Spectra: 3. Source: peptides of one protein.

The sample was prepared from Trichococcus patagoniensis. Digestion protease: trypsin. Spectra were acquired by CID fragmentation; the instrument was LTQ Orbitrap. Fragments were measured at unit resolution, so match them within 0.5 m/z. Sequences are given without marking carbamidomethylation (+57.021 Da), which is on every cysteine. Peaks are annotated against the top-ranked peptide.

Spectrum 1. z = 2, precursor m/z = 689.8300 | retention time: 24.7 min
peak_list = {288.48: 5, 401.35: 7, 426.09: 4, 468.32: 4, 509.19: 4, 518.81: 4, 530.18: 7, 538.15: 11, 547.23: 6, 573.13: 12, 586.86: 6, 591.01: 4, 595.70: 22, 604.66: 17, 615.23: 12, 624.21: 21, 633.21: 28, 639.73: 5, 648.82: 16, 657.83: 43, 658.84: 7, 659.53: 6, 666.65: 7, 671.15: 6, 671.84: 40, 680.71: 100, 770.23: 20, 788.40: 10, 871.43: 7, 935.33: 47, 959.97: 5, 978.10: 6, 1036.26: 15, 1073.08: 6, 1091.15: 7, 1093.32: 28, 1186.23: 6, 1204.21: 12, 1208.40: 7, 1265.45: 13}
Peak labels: 401.35: y3 +IIR, 530.18: y4 +E, 788.40: y6 +T[Formyl]E, 935.33: y7 +M[Oxidation], 468.32: y7^2, 1036.26: y8 +T, 518.81: y8^2, 1093.32: y9 +G, 547.23: y9^2, 1208.40: y10 +D, 604.66: y10^2, 1265.45: y11 +G, 633.21: y11^2, 591.01: b6, 978.10: b9 +T[Formyl]EE, 1091.15: b10 +I, 1204.21: b11 +I, 770.23: y6-H2O, 538.15: y9-H2O^2, 595.70: y10-H2O^2, 624.21: y11-H2O^2, 426.09: b5-H2O, 573.13: b6-H2O, 1186.23: b11-H2O, 680.71: precursor-H2O^2
Candidate sequences:
1. IGDGTM[Oxidation]T[Formyl]EEIIR [90%]

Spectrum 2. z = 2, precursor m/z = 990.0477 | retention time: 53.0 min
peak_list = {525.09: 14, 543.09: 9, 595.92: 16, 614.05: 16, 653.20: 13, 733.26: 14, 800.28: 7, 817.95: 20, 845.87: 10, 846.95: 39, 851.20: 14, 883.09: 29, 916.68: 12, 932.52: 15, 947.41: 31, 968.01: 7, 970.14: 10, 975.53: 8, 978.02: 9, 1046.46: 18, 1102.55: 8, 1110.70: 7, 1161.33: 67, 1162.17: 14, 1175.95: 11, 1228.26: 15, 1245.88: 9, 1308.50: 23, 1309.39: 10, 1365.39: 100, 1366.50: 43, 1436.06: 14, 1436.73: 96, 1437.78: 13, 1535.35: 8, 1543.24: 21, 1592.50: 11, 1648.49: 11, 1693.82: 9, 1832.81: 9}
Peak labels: 733.26: y7, 947.41: y9 +TI, 1046.46: y10 +V, 1161.33: y11 +S[Formyl], 1308.50: y12 +F, 1365.39: y13 +G, 1436.73: y14 +A, 1535.35: y15 +V, 1592.50: y16 +G, 1693.82: y17 +T, 883.09: y18^2 +A, 543.09: b6, 614.05: b7 +A, 817.95: b9 +GF, 1648.49: b17, 1832.81: b19 +AI, 525.09: b6-H2O, 653.20: b8-H2O, 800.28: b9-H2O, 1162.17: y11 iso1, 1309.39: y12 iso1, 1366.50: y13 iso1, 1437.78: y14 iso1
Candidate sequences:
1. TLATGVAGFS[Formyl]VTIDSLSAIK [85%]

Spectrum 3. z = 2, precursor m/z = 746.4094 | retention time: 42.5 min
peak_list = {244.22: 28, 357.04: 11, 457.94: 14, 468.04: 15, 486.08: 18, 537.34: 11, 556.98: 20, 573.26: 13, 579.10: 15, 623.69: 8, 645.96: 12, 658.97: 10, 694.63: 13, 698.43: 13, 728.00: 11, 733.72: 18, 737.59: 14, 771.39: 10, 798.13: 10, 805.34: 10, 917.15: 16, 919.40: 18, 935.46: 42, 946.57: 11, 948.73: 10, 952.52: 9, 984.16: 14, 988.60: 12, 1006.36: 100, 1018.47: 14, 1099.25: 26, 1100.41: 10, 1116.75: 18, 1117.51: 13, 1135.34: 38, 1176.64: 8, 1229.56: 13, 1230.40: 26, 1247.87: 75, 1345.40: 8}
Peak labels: 244.22: y2 +PK, 357.04: y3 +I, 805.34: y7, 919.40: y8 +N, 1006.36: y9 +S, 1176.64: y11 +GI, 486.08: b5, 573.26: b6 +S, 935.46: b9 +NTF, 1135.34: b11 +SI, 1345.40: b13 +IP, 468.04: b5-H2O, 1230.40: b12-H2O, 737.59: precursor-H2O^2
Candidate sequences:
1. SLDGISNTFSIIPK [99%]

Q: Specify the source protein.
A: Formate acetyltransferase (C8U37_10827, A0A2T5IKY9).

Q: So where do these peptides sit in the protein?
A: IGDGTMTEEIIR (196-207), TLATGVAGFSVTIDSLSAIK (509-528), SLDGISNTFSIIPK (647-660).

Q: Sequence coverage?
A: 46 of its 742 residues (6%).